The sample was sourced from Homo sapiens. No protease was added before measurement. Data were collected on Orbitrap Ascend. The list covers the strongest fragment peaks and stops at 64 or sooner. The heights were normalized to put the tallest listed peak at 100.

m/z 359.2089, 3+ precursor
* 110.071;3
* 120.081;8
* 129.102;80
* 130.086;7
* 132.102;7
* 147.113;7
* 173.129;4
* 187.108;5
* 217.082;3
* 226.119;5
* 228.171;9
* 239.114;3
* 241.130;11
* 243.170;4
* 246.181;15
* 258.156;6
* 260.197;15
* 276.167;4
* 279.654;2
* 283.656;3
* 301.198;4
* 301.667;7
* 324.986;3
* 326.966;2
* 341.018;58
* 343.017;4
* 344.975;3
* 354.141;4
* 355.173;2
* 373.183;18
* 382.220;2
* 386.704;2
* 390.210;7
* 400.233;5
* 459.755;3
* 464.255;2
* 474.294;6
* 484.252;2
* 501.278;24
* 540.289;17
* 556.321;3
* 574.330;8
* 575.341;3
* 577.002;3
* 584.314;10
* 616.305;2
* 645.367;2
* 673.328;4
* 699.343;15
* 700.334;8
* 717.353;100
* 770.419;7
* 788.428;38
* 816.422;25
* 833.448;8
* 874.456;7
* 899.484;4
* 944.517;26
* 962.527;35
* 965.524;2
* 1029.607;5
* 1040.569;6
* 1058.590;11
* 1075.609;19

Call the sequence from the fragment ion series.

The precursor is at m/z 359.2089, its charge is 3+, and its neutral mass is 1074.605 Da.

y ladder (C-terminus first), start = water + proton (19.018):
y1 132.102: +113.084 = L/I
y2 260.197: +128.095 = K
y4 474.294: +214.097 = a gap that could be D + V
y5 575.341: +101.047 = T
MH+ minus the last y ion: 500.27 = an open gap

b-ion series, N-terminus onward, starting at 1.007 (a proton):
b2 258.156: +257.149 = a gap that could be E + K, or R + T
b3 373.183: +115.027 = D
b4 501.278: +128.095 = K
b6 717.353: +216.075 = a gap that could be C + L/I, or D + T, or E + S
b7 816.422: +99.069 = V
b8 944.517: +128.095 = K
From the final b ion to the whole peptide (MH+ minus water): 113.08 = L/I

Joining the ladders at b 717.353 and y 474.294: 115.03 = D

Together the steps give [gap 257.149]DKTDVKL, with each open stretch written as its mass. Each L may be isoleucine.

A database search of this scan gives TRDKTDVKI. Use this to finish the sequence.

257.149 Da is TR, whose residues add up to 257.149.
Whole peptide: calculated 1074.603 Da, measured 1074.605.

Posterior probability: 99%
Labelled peaks:
| m/z | ion |
|---|---|
| 132.10 | y1+ |
| 217.08 | internal TD |
| 228.17 | internal VK |
| 241.13 | b2-NH3+ |
| 243.17 | y2-NH3+ |
| 258.16 | b2+ |
| 260.20 | y2+ |
| 301.67 | b5++ |
| 355.17 | b3-H2O+ |
| 373.18 | b3+ |
| 400.23 | internal RDK |
| 474.29 | y4+ |
| 484.25 | b4-NH3+ |
| 501.28 | b4+ |
| 575.34 | y5+ |
| 584.31 | b5-H2O+ |
| 699.34 | b6-H2O+ |
| 717.35 | b6+ |
| 788.43 | a7+ |
| 816.42 | b7+ |
| 944.52 | b8+ |
| 1075.61 | precursor+ |